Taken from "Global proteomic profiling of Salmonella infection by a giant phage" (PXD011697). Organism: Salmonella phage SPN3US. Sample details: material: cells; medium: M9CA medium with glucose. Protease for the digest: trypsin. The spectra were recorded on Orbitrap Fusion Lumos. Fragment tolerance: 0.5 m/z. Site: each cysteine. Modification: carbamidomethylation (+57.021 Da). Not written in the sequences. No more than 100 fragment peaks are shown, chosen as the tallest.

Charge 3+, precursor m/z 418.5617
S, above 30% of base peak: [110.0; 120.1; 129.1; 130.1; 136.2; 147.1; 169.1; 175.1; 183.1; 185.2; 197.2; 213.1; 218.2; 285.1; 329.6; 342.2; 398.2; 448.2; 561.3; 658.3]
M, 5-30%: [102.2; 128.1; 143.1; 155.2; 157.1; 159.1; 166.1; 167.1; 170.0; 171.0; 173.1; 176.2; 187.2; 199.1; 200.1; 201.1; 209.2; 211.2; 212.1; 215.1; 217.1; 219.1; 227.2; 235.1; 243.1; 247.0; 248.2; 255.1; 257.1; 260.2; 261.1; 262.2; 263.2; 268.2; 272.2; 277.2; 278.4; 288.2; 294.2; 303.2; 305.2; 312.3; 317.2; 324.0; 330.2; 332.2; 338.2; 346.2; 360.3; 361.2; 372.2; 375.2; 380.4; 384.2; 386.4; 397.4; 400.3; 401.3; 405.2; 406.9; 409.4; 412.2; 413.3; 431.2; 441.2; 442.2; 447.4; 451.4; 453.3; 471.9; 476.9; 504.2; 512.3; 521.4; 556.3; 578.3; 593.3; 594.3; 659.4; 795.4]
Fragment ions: immonium H 110.0, immonium F 120.1, y1-H2O+ 129.1, y1+ 147.1, a2+ 185.2, y2-H2O+ 200.1, b2+ 213.1, y2+ 218.2, y3+ 317.2, y6++ 329.6, y7++ 398.2, y4-NH3+ or a4+ 431.2, b4-H2O+ 441.2, y4+ 448.2, y8++ 471.9, y9++ 521.4, y5+ 561.3, y6+ 658.3, y6+ isotope 659.4, y7+ 795.4
Hits:
1) DPVFHPLMVAK (very high, 99%)
Modified residues: none | Molecular formula: C59H92N14O14S | Theoretical neutral mass: 1252.6638 Da | Backbone bonds with an ion: 9 of 10 | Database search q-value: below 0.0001 | Protein match: Uncharacterized protein (SPN3US_0036, G5DEC9) | Location: 411-421 | Protein's organism: Salmonella phage | Neutral mass: 1252.663 Da | Residues the ladder does not order: D1-P2